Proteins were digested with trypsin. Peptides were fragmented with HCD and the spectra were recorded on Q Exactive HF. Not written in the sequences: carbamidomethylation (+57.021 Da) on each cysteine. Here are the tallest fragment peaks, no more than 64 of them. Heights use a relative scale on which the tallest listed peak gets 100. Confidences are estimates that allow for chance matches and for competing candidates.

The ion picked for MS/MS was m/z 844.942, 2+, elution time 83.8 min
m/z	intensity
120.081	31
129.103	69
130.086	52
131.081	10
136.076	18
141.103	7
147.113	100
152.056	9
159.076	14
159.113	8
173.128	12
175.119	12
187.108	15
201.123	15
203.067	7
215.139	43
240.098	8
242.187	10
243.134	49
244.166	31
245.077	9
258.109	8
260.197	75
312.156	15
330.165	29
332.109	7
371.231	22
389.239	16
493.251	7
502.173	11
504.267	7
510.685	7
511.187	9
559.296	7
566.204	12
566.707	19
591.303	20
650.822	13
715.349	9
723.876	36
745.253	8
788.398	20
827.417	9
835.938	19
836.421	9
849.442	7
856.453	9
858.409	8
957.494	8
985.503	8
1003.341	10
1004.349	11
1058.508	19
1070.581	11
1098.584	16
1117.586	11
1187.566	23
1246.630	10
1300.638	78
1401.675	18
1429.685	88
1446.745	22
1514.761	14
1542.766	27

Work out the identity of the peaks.
147.113 y1 +K, 260.197 y2 +L, 389.239 y3 +E, 504.267 y4 +D, 591.303 y5 +S, 1117.586 y9, 559.296 y9 2+, 1246.630 y10 +E, 1446.745 y12 +SL, 723.876 y12 2+, 788.398 y13 2+ +E, 243.134 b2 +IE, 330.165 b3 +S, 856.453 b7, 985.503 b8 +E, 493.251 b8 2+, 1098.584 b9 +L, 1300.638 b11 +SD, 650.822 b11 2+, 1429.685 b12 +E, 715.349 b12 2+, 1542.766 b13 +L, 129.103 y1-H2O, 130.086 y1-NH3, 242.187 y2-H2O, 371.231 y3-H2O, 312.156 b3-H2O, 215.139 a2, 1070.581 a9, 1514.761 a13, 835.938 precursor-H2O 2+, 836.421 precursor-NH3 2+, 173.128 int(SL-CO), 201.123 int(SL), 203.067 int(SD), 240.098 int(EQ-H2O), 245.077 int(DE), 258.109 int(EQ), 332.109 int(SDE)

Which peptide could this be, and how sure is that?
IESLEQRELSDELK
Confidence in the match: 0.99

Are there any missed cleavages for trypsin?
The missed-cleavage count is 1, with no cut after R7.